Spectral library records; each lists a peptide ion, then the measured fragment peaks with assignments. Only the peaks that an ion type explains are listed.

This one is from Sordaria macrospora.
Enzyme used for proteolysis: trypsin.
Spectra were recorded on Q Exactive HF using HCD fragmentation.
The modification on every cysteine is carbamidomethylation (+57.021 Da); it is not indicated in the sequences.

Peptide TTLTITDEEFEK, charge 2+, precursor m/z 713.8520
120.082:3401 imm. F
129.103:3681 y1-18
130.086:7162 y1-17
147.114:3149 y1
175.108:5859 a2
185.092:8525 b2-18
187.145:4028 internal TL-28
203.103:7499 b2
215.139:5463 internal TL
298.176:6713 b3-18
399.223:3977 b4-18
423.225:4404 y3
681.308:1980 y5
796.340:1424 y6
897.383:9999 y7
1010.464:6191 y8
1111.509:8402 y9
1224.604:3708 y10
Reliability: 99%

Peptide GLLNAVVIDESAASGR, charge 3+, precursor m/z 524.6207
143.118:5493 a2
158.093:3410 y1-17
159.078:1143 internal SA
171.113:2754 b2
175.120:3906 y1
186.088:918 internal NA
189.088:1089 internal ES-28
199.071:521 internal ES-18
201.124:2929 internal ID-28
215.115:596 y2-17
217.082:1754 internal ES
228.135:2379 internal LN
229.119:1067 internal ID
232.140:977 y2
245.077:1839 internal DE
285.156:1961 internal NAV
299.173:2362 internal LNA
302.146:866 y3-17
319.174:4375 y3
381.214:571 b4-17
384.224:617 internal NAVV
390.210:9999 y4
461.248:5366 y5
530.264:550 y6-18
548.279:6533 y6
551.322:779 b6-17
568.344:592 b6
659.306:1063 y7-18
677.319:3337 y7
774.336:771 y8-18
792.350:5029 y8
905.432:2580 y9
1004.499:981 y10
Reliability: 98%

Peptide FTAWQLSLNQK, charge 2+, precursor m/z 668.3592
101.072:990 imm. Q
120.081:8710 imm. F
129.102:1102 y1-18
130.086:343 y1-17
145.097:307 internal TA-28
147.113:529 y1
159.092:6323 imm. W
173.092:352 internal TA
221.129:4653 a2
231.113:9999 b2-18
243.109:1005 internal NQ
249.123:1710 b2
257.161:468 y2-18
258.148:874 y2-17
275.171:907 y2
302.151:4946 b3-18
315.146:1377 internal WQ
320.159:410 b3
372.187:1149 y3-17
386.179:1138 internal AWQ
389.216:2595 y3
443.223:259 internal SLNQ
478.248:479 a4
502.297:1836 y4
506.233:319 b4
572.301:351 y5-17
589.332:4240 y5
685.382:409 y6-17
702.415:3820 y6
812.464:515 y7-18
813.450:2822 y7-17
830.478:2600 y7
1016.554:1898 y8
1087.577:1465 y9
1188.647:300 y10
Reliability: 99%

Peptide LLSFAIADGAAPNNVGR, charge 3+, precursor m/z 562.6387
120.081:612 imm. F
157.134:381 internal AI-28
175.119:1706 y1
185.128:365 internal AI
199.181:2258 a2
207.113:1229 internal SF-28
212.103:1474 internal PN
227.176:1395 b2
232.141:482 y2
235.108:704 internal SF
244.092:482 internal ADG
288.135:303 internal SFA-18
296.195:521 b3-18
306.145:1617 internal SFA
326.147:543 internal PNN
331.210:360 y3
419.228:582 internal LSFA
445.251:709 y4
532.312:617 b5
542.272:351 y5-17
559.296:1656 y5
639.317:561 y6-17
656.348:9999 y6
727.384:1496 y7
855.442:695 y9
1041.510:460 y11
Reliability: 99%